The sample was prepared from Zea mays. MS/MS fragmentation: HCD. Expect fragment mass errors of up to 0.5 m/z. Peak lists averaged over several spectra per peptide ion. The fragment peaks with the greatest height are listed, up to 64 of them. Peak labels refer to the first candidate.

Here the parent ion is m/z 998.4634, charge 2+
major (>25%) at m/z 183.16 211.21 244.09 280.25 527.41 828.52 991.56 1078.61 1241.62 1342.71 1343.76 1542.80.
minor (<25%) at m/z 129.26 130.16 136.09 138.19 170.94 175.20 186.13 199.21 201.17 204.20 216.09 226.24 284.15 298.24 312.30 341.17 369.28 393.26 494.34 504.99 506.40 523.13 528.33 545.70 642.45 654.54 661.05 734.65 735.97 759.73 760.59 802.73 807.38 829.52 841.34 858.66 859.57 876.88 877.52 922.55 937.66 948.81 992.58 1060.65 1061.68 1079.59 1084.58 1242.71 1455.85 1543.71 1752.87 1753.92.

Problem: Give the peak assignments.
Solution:
175.20	y1+
312.30	y2+
369.28	y3+
527.41	y5+
642.45	y6+
828.52	y7+
991.56	y8+
1078.61	y9+
1241.62	y10+
1342.71	y11+
1455.85	y12+
1542.80	y13+
1752.87	y15+
244.09	b2+
341.17	b3+
654.54	b6+
1060.65	y9-H2O+
226.24	b2-H2O+
216.09	a2+
136.09	Imm-Y
528.33	y5+ M+1
829.52	y7+ M+1
992.58	y8+ M+1
1079.59	y9+ M+1
1242.71	y10+ M+1
1343.76	y11+ M+1
1543.71	y13+ M+1
1753.92	y15+ M+1

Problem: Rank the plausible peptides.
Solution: {"NEPLSITYSYWDGTGHR": "almost certain"}

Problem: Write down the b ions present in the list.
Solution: b2, b3 and b6.

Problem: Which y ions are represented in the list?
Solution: y1, y2, y3, y5, y6, y7, y8, y9, y10, y11, y12, y13 and y15.

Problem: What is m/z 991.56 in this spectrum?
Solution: m/z 991.56 corresponds to y8+, i.e. the last 8 residues (YWDGTGHR), charge 1+.